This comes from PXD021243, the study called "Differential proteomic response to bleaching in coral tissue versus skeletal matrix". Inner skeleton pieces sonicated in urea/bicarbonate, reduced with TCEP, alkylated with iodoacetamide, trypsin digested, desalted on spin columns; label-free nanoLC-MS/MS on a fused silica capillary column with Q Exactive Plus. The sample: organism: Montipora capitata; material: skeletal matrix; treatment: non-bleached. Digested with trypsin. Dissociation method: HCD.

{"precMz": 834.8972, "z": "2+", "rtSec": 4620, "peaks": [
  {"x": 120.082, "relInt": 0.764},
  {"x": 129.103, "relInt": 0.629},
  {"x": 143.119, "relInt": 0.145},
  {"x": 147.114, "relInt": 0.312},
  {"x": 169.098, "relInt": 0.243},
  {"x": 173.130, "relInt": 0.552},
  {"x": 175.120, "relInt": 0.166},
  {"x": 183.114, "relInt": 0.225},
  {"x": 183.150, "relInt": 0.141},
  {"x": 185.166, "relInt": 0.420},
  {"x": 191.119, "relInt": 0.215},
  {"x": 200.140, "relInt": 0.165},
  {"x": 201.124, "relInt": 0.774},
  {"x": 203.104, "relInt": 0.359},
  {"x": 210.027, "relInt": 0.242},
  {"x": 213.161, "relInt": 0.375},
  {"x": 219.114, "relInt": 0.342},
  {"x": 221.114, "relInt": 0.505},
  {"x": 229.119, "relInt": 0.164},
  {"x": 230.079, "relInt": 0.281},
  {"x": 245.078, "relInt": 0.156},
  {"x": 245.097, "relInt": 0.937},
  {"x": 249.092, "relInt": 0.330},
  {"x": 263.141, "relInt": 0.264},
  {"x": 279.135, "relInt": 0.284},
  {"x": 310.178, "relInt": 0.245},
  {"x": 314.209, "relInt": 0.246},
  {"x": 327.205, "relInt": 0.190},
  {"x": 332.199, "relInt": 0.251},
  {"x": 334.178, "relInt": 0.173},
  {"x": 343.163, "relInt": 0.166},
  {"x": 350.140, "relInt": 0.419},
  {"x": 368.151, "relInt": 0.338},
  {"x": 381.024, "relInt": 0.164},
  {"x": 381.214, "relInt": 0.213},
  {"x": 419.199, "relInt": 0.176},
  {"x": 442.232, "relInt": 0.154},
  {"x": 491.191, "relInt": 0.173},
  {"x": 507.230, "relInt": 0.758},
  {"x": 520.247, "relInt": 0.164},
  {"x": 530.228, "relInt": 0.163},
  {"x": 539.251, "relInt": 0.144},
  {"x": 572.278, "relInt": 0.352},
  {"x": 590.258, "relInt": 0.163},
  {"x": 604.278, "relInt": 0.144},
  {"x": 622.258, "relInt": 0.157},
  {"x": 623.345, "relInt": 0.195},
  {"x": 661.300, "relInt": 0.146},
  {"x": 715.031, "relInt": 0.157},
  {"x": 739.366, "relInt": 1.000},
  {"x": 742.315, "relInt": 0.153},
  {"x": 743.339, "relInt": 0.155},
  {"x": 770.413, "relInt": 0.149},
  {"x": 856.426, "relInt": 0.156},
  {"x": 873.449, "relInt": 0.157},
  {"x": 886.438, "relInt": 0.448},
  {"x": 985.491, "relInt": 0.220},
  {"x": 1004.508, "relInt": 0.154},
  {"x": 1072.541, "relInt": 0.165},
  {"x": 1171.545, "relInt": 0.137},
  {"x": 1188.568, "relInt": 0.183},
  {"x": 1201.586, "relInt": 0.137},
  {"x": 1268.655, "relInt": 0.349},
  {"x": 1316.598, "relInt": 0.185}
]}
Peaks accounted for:
221.114  y2
368.151  y3
213.161  b2
327.205  b3
442.232  b4
873.449  b8
1188.568  b11
203.104  y2-H2O
350.140  y3-H2O
520.247  y5-H2O
310.178  b3-NH3
539.251  b5-NH3
743.339  b7-NH3
856.426  b8-NH3
185.166  a2
343.163  int. IND
419.199  int. GLM[+15.9949]T
491.191  int. NDNF
120.082  imm F
Call: VINDNFGIEEGLM[+15.9949]TT
Confidence: 99%
Lower-ranked matches: none found
Modified residues: oxidation on M13
Share of listed intensity explained: 29%
Precursor neutral mass: 1667.780 Da
Peptide ends: one end was not made by the enzyme